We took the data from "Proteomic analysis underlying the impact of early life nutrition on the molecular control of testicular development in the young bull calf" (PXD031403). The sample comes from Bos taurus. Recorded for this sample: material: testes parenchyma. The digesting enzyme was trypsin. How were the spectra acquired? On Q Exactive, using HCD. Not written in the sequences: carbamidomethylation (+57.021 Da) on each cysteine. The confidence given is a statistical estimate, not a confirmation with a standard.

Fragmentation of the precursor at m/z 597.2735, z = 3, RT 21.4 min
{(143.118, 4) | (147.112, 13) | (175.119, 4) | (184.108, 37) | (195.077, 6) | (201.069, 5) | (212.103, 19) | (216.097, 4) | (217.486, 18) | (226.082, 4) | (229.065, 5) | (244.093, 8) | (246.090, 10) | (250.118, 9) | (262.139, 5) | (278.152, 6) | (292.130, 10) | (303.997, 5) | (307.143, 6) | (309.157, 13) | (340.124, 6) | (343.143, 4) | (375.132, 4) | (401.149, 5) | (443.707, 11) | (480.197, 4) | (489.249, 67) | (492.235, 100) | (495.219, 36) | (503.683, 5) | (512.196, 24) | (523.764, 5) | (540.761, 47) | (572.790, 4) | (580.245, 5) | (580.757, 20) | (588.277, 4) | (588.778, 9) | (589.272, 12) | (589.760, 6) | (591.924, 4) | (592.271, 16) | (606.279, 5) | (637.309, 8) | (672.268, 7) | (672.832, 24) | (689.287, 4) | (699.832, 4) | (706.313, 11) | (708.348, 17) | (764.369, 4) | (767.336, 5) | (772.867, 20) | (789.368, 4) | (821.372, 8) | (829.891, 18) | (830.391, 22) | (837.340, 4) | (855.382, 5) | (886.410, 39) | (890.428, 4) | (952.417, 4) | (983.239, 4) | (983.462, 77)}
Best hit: MNEAAEEDRQLNNQK
Estimated confidence: 99%
Competing matches: none
Modifications: none
Molecular formula: C70H116N24O29S
Calculated monoisotopic mass: 1788.8061 Da
Precursor mass error: -4.1 ppm
Matched intensity: 18%
Bonds covered: 7 of 14
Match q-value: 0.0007
Stretches of unproven order: E7-Q14
Fragment assignments: 147.11 [y1], 229.07 [b2-NH3], 246.09 [b2], 375.13 [b3], 572.79 [y9++], 637.31 [y10++], 672.83 [y11++], 699.83 [y12-NH3++], 708.35 [y12++], 772.87 [y13++], 821.37 [y14-NH3++], 829.89 [y14++], 830.39 [y14++ M+1]
Likely co-fragmented peptide: NPPPNADPNMK (2+, m/z 597.78): 212.10 [b2], 278.15 [y2], 309.16 [b3], 489.25 [y4], 706.31 [b7], 886.41 [y8], 983.46 [y9]